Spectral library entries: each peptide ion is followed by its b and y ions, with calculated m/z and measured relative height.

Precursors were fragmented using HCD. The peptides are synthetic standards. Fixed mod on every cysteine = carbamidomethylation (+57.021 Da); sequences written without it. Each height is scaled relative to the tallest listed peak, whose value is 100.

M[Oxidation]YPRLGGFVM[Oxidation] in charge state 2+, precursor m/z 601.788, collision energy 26
166.053,"93.3" y1;
265.122,"34.3" y2;
311.106,"19.1" b2;
408.159,"1.6" b3;
412.190,"3.1" y3;
446.739,"12.7" y8^2+;
469.212,"2.0" y4;
469.731,"10.9" b8^2+;
519.266,"6.5" b9^2+;
526.233,"3.1" y5;
528.271,"1.3" y9^2+;
564.260,"3.8" b4;
639.317,"2.3" y6;
677.344,"4.8" b5;
734.365,"4.7" b6;
791.387,"8.0" b7;
795.418,"2.4" y7;
892.471,"92.0" y8;
938.455,"57.1" b8;
1037.524,"100.0" b9;
1055.534,"2.6" y9

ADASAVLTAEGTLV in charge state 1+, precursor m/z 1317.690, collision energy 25
416.178,"18.9" b5;
515.246,"72.6" b6;
628.330,"100.0" b7;
690.367,"25.1" y7;
729.378,"77.8" b8;
800.415,"67.8" b9;
803.451,"27.8" y8;
929.457,"92.8" b10;
986.479,"40.1" b11;
1087.527,"43.6" b12;
1200.611,"24.0" b13

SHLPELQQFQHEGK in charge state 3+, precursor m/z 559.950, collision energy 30
147.113,"10.6" y1;
167.092,"1.4" y3^2+;
204.134,"14.9" y2;
225.098,"100.0" b2;
282.642,"2.2" b5^2+;
333.177,"7.9" y3;
338.182,"82.7" b3;
339.184,"17.6" b6^2+;
373.185,"6.5" y6^2+;
403.214,"10.7" b7^2+;
467.243,"4.7" b8^2+;
470.236,"16.3" y4;
540.777,"2.3" b9^2+;
557.786,"8.6" y9^2+;
564.278,"30.8" b5;
598.294,"11.2" y5;
622.307,"6.0" y10^2+;
670.833,"85.1" y11^2+;
677.362,"17.3" b6;
727.375,"44.8" y12^2+;
737.857,"2.7" b12^2+;
745.363,"24.0" y6;
766.368,"3.3" b13^2+;
805.420,"7.4" b7;
873.421,"16.3" y7;
933.479,"5.5" b8;
1001.480,"5.8" y8;
1114.564,"3.0" y9

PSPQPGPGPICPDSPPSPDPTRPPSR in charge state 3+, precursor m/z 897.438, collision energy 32
175.119,"5.6" y1;
185.092,"6.1" b2;
405.733,"31.7" y7^2+;
410.203,"10.5" b4;
456.257,"5.5" y4;
564.278,"3.2" b6;
652.341,"7.4" y12^2+;
695.857,"24.0" y13^2+;
801.897,"9.8" y15^2+;
810.458,"22.5" y7;
881.912,"6.6" y16^2+;
986.981,"9.9" y18^2+;
1015.492,"5.1" y19^2+;
1064.018,"13.4" y20^2+;
1092.529,"11.4" y21^2+;
1141.055,"100.0" y22^2+;
1205.084,"3.2" y23^2+;
1253.611,"4.8" y24^2+;
1297.127,"2.6" y25^2+;
1300.599,"2.6" b13;
1390.707,"8.5" y13

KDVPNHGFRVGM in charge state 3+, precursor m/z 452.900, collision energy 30
150.058,"4.8" y1;
207.080,"3.4" y2;
244.129,"3.8" b2;
306.148,"1.3" y3;
343.198,"9.0" b3;
346.180,"7.6" b6^2+;
374.690,"4.0" b7^2+;
402.203,"37.9" y7^2+;
440.250,"2.6" b4;
459.224,"7.7" y8^2+;
462.249,"5.3" y4;
507.751,"100.0" y9^2+;
554.293,"12.8" b5;
557.285,"28.3" y10^2+;
604.320,"0.9" b11^2+;
609.318,"13.2" y5;
614.798,"41.4" y11^2+;
666.339,"56.8" y6;
803.398,"9.1" y7;
917.441,"3.8" y8;
1014.494,"6.1" y9

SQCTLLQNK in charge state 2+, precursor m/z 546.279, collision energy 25
147.113,"5.6" y1;
216.098,"53.9" b2;
261.156,"13.8" y2;
376.129,"12.0" b3;
389.214,"12.8" y3;
438.734,"13.4" y7^2+;
477.176,"2.8" b4;
502.298,"23.1" y4;
502.763,"6.3" y8^2+;
590.260,"5.1" b5;
615.382,"12.6" y5;
703.344,"4.9" b6;
716.430,"29.6" y6;
831.403,"2.4" b7;
876.461,"100.0" y7